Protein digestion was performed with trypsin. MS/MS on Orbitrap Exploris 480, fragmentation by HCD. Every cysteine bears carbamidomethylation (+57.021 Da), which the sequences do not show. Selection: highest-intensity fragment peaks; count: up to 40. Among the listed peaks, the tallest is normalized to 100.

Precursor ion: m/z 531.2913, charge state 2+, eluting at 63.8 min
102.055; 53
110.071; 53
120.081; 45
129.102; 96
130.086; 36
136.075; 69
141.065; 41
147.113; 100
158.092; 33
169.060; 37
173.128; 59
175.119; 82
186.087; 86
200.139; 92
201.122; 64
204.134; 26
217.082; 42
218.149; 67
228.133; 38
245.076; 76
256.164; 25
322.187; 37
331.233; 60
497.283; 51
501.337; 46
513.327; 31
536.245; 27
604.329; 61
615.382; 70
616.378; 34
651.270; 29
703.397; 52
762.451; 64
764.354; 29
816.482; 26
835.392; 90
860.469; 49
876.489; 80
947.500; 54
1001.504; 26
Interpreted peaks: y1 +K (147.113) | y2 +A (218.149) | y3 +L (331.233) | y5 +GI (501.337) | y6 +N (615.382) | y7 +F (762.451) | y8 +N (876.489) | b2 +AN (186.087) | y1-H2O (129.102) | y1-NH3 (130.086) | y2-H2O (200.139) | y2-NH3 (201.122) | b2-NH3 (169.060) | a2 (158.092) | imm F (120.081)
Likeliest peptide: ANNFNGILAK
Confidence: 0.99
Modified residues: none
Elemental formula: C47H76N14O14
Monoisotopic mass: 1060.5665 Da
Matched intensity: 46%
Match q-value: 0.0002
Observed mass: 1060.568 Da
Order not fixed by the main ion series: A1-N2, G6-I7